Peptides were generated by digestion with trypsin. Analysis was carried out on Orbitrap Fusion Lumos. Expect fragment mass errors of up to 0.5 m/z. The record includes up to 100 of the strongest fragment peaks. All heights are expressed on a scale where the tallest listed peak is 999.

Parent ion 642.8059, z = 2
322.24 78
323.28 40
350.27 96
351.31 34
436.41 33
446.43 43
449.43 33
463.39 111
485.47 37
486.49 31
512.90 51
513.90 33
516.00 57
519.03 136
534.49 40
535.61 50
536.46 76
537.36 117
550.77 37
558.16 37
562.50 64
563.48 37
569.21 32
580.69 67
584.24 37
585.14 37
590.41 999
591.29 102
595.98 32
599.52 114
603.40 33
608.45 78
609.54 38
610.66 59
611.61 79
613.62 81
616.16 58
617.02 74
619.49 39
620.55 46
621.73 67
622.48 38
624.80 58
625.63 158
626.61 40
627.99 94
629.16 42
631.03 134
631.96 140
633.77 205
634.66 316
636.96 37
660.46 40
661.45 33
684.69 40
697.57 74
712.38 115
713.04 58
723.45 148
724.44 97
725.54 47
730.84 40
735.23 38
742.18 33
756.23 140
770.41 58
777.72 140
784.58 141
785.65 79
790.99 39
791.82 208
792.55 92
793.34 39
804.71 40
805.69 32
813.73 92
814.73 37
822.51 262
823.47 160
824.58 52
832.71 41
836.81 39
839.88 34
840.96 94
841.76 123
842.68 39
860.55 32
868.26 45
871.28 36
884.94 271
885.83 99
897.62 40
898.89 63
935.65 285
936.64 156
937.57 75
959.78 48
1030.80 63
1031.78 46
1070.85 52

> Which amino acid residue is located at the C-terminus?
Arginine, R.

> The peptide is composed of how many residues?
A total of 10 residues.

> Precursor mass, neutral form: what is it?
1283.597 Da; that is (m/z − 1.00728) times 2.

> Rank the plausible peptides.
  WYIVDATNM(ox)R	0.99

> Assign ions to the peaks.
mz,ion
350.27,b2
436.41,y3
463.39,b3
534.49,a4
537.36,y4
562.50,b4
590.41,y5-H2O
591.29,y5-H2O isotope
608.45,y5
609.54,y5 isotope
633.77,prec-H2O++
723.45,y6
822.51,y7
823.47,y7 isotope
935.65,y8
936.64,y8 isotope

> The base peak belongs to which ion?
The peak at m/z 590.41 comes from y5-H2O, that is, the last 5 residues (ATNMR), charge 1+ after loss of water.

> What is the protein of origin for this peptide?
Large ribosomal subunit protein uL13c (SELMODRAFT_7665, D8RFI3), residues 5 to 14 (not unique: other genes encoding it, 1).

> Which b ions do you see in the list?
b2, b3 and b4.

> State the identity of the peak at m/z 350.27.
The peak at m/z 350.27 is assigned to b2, which represents the first 2 residues (WY), charge 1+.